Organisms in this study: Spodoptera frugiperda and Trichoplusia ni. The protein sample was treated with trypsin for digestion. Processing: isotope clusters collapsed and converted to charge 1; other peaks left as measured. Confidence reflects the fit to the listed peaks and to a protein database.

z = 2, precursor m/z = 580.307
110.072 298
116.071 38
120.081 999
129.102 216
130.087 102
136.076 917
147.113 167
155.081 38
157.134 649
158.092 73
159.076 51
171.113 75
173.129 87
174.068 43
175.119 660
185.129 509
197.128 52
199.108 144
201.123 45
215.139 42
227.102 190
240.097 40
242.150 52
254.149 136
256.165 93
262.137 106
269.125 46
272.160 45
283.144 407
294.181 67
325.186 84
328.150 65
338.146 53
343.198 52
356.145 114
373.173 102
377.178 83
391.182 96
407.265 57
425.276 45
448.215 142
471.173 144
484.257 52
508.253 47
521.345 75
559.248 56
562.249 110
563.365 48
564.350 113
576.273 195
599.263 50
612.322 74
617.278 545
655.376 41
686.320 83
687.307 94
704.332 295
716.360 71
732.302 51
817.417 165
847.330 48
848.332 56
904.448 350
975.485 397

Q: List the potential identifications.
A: ALASLQQASDR, near certain, 99%

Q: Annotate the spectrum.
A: {"y1": 175.119, "a2": 157.134, "b2": 185.129, "y9": 975.485, "y8": 904.448, "y6": 704.332, "y5": 576.273, "y7": 817.417, "y4": 448.215, "int LAS-H2O": 254.149, "y6-NH3": 687.307, "b3": 256.165, "b4-H2O": 325.186, "y3": 377.178, "y6-H2O": 686.320, "y1-NH3": 158.092, "y5-NH3": 559.248, "b4": 343.198, "int LAS": 272.160}

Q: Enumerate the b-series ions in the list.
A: b2, b3 and b4.

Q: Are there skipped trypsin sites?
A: It has none.

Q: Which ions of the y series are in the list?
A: y1, y3, y4, y5, y6, y7, y8 and y9.

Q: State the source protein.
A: Angiomotin-like protein 2 isoform X1 (LOC118268122, A0A9R0D313, Spodoptera frugiperda), residues 490 to 500 (other genes whose proteins hold it: 2).